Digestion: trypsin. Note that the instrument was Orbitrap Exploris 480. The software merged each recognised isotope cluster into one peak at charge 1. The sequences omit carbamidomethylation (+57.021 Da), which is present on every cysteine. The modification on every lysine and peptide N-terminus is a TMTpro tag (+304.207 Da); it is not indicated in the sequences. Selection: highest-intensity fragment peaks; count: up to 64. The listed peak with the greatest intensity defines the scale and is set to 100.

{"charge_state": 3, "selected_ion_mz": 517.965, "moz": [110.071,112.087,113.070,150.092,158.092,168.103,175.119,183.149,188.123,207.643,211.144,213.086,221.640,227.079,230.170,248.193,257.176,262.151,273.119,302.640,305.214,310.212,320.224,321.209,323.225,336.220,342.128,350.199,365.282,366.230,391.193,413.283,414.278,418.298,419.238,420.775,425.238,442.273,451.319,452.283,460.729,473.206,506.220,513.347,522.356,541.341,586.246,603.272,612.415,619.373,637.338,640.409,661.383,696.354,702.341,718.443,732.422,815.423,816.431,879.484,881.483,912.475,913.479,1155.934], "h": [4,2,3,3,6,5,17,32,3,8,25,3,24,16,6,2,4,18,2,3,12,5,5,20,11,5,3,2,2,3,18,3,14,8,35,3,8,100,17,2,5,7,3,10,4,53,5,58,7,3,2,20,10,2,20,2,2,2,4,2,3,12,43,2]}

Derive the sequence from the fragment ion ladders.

A precursor at m/z 517.965 with charge 3+ means a neutral mass of 1550.873 Da.

The y ladder begins at 19.018 (water plus a proton) and is read from the C-terminus:
y1 175.119: +156.101 = R
y2 262.151: +87.032 = S
y3 391.193: +129.042 = E
y4 506.220: +115.027 = D
y5 603.272: +97.052 = P
y6 702.341: +99.069 = V
y7 815.423: +113.082 = L/I
y8 912.475: +97.052 = P
From the final y ion to the full peptide (MH+): 639.41 = a gap of unknown composition

We read the b series from the N-terminus, starting from a proton (1.007):
b1 442.273: +441.266 = H with the terminal +304.21
b2 541.341: +99.068 = V
b3 640.409: +99.068 = V

So the match is HVVPIVPDESR, and its mass works out to 1550.874 Da. The steps do not tell L from I, so the letters chosen there are not shown by the ladders.

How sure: 99%
Labelled peaks: y1 at 175.12, y2 at 262.15, y3 at 391.19, y4 at 506.22, y5 at 603.27, y6 at 702.34, y7 at 815.42, y8 at 912.48, b1 at 442.27, b1++ at 221.64, b2 at 541.34, b3 at 640.41, y1-NH3 at 158.09, y5-NH3 at 586.25, a1 at 414.28, a2 at 513.35, a3 at 612.42, internal PI-CO at 183.15, internal PI at 211.14, internal PD at 213.09, internal VPI at 310.21, internal PDE at 342.13, internal IVPD at 425.24, imm(H) at 110.07, imm(R-NH3) at 112.09, cleaved tag at 305.21